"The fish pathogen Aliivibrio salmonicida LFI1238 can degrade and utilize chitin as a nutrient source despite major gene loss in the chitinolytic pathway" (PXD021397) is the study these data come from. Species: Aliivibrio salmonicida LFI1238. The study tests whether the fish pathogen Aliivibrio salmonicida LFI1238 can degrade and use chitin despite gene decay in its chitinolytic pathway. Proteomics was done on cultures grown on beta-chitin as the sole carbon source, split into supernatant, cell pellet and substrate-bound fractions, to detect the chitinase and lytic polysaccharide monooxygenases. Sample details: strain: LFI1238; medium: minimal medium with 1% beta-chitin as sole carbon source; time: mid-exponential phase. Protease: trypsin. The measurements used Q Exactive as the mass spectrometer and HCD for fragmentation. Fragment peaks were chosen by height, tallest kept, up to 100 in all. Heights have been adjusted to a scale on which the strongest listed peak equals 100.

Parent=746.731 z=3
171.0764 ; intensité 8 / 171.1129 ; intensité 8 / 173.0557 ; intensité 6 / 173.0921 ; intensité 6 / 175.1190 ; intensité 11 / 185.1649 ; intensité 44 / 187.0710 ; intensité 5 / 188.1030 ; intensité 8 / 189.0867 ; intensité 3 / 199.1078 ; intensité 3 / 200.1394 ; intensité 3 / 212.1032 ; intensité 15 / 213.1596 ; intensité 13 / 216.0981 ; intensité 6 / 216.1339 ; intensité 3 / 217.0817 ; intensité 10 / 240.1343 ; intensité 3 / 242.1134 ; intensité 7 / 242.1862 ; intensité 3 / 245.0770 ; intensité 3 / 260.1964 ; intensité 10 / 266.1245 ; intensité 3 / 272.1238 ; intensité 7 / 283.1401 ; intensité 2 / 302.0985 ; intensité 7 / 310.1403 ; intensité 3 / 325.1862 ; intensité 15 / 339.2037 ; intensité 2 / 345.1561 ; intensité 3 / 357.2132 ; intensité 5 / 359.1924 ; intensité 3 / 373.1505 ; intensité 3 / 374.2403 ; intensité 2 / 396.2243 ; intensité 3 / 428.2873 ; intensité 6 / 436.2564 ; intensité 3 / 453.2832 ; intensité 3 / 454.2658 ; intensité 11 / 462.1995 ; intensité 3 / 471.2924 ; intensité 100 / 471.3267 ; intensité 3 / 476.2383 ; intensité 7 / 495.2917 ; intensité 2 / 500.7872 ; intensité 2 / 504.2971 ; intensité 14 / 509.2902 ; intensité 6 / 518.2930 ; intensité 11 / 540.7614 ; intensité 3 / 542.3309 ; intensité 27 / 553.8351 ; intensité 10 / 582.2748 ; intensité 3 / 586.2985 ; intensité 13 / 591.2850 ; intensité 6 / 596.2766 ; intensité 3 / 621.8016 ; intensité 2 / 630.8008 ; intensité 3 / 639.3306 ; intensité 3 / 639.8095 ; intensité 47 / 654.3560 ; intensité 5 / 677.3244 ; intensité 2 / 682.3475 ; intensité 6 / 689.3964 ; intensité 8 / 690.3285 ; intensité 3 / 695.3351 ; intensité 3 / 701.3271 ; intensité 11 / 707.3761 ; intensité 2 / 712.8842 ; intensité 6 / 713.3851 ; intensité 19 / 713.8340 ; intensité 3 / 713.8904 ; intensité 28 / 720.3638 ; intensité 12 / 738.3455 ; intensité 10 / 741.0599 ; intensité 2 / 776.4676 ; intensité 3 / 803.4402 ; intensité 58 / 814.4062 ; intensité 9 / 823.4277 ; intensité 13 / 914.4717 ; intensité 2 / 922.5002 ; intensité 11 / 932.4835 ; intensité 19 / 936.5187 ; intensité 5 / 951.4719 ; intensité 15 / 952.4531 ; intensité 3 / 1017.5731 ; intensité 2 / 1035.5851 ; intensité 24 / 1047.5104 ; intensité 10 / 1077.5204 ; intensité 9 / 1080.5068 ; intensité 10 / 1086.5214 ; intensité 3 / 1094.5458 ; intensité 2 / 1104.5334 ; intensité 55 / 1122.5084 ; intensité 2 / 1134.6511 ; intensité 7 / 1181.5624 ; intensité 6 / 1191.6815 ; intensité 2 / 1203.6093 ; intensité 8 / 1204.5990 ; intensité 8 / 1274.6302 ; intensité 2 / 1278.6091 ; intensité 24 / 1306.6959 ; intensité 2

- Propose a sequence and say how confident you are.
  VLKSKGYSTAVGDEGGFAPNLK, probability 99%

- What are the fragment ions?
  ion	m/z
y2	260.1964
y3	374.2403
y4	471.2924
y5	542.3309
y6	689.3964
y8	803.4402
y9	932.4835
y10	1047.5104
y11	1104.5334
y12	1203.6093
y13	1274.6302
b2	213.1596
b4	428.2873
b7	776.4676
b10	1035.5851
b10(2+)	518.2930
b11	1134.6511
b12	1191.6815
b13	1306.6959
y2-H2O	242.1862
y3-NH3	357.2132
y4-H2O	453.2832
y4-NH3	454.2658
y9-H2O	914.4717
y11-H2O	1086.5214
b10-H2O	1017.5731
b10-H2O(2+)	509.2902
a2	185.1649
precursor-NH3(3+)	741.0599
internal ST-H2O	171.0764
internal AV	171.1129
internal GD	173.0557
internal TA	173.0921
internal EG	187.0710
internal ST	189.0867
internal PN	212.1032
internal KS	216.1339
internal DE-CO	217.0817
internal DE	245.0770
internal VGD	272.1238
internal APN	283.1401
internal GDE	302.0985
internal PNL	325.1862
internal STAV	359.1924
internal APNL	396.2243